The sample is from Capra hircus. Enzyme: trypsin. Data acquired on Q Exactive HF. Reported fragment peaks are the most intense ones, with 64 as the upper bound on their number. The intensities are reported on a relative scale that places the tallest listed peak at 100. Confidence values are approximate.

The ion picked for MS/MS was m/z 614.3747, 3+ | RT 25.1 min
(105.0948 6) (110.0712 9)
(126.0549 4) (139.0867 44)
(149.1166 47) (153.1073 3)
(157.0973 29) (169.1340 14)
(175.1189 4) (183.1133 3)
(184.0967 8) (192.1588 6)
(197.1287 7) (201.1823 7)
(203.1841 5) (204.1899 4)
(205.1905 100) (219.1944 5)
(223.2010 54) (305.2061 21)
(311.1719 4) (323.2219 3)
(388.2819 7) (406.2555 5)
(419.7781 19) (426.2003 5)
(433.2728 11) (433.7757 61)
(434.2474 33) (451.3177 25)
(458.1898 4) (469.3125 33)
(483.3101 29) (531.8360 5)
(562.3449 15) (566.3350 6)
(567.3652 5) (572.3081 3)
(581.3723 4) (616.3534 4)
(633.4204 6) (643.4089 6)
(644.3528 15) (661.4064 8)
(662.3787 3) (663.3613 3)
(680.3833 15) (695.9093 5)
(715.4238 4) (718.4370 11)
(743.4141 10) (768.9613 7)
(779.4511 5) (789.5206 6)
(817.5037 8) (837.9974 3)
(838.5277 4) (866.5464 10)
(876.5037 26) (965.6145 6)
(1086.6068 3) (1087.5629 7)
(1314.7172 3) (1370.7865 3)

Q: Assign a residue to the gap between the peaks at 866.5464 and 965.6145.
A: The peaks are 99.0681 apart, matching valine (V) with residue mass 99.0684.

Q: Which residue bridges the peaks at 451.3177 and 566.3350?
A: That is a gap of 115.0173, so it matches aspartate (D) (residue mass 115.0269).

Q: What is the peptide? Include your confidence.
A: [iTRAQ8plex]-EK[iTRAQ8plex]VPVNDK[iTRAQ8plex]
Confidence: secure
Other candidates: nothing close

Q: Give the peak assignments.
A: 451.3177: y1; 566.3350: y2; 680.3833: y3; 779.4511: y4; 876.5037: y5; 434.2474: b1; 866.5464: b2; 433.7757: b2^2+; 965.6145: b3; 483.3101: b3^2+; 531.8360: b4^2+; 581.3723: b5^2+; 695.9093: b7^2+; 662.3787: y3-H2O; 663.3613: y3-NH3; 406.2555: a1

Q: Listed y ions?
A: y1, y2, y3, y4 and y5.

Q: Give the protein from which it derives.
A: Haptoglobin (A0A8C2PHJ0), residues 383 to 390 (other genes whose proteins hold it: 7).

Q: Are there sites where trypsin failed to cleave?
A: Yes, 1; the enzyme did not cut after K2.

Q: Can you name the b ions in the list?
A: b1, b2, b3, b4, b5 and b7.